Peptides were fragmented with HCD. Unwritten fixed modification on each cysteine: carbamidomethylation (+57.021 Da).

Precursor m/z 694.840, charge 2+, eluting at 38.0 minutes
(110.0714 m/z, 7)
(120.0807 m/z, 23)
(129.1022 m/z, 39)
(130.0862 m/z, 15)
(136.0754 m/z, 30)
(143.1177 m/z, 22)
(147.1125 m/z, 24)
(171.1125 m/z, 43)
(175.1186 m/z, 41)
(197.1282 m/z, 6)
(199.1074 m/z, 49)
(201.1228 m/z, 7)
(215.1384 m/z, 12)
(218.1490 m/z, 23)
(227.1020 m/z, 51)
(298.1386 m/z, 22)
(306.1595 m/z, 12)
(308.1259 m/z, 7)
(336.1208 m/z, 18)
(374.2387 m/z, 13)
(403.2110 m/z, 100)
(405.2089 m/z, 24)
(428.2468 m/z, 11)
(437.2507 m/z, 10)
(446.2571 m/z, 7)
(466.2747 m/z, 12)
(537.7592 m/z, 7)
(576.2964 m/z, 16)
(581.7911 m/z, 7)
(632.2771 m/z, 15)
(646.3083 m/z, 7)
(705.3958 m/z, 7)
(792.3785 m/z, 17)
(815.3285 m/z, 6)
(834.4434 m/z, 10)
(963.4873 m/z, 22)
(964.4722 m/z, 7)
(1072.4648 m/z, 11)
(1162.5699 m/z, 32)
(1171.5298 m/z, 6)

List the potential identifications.
1. PEAQEEMKEVAK (0.99)

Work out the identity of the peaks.
y(1)-H2O at 129.1022; y(1)-NH3 at 130.0862; internal VA-CO at 143.1177; y(1) at 147.1125; internal VA at 171.1125; a(2) at 199.1074; y(2)-NH3 at 201.1228; y(2) at 218.1490; b(2) at 227.1020; b(3) at 298.1386; y(4)-H2O at 428.2468; y(4) at 446.2571; y(9)-NH3²⁺ at 537.7592; y(10)²⁺ at 581.7911; y(11)²⁺ at 646.3083; y(6) at 705.3958; b(7) at 815.3285; y(7) at 834.4434; y(8) at 963.4873; b(9) at 1072.4648; y(10) at 1162.5699; b(10) at 1171.5298

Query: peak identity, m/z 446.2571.
Peak at m/z 446.2571, assigned y(4): the last 4 residues (EVAK), charge 1+.

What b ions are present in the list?
b2, b3, b7, b9 and b10.

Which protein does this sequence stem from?
Bifunctional glutamate/proline--tRNA ligase (EPRS1, P07814), residues 521 to 532.

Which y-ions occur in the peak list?
y1, y2, y4, y6, y7, y8, y10 and y11.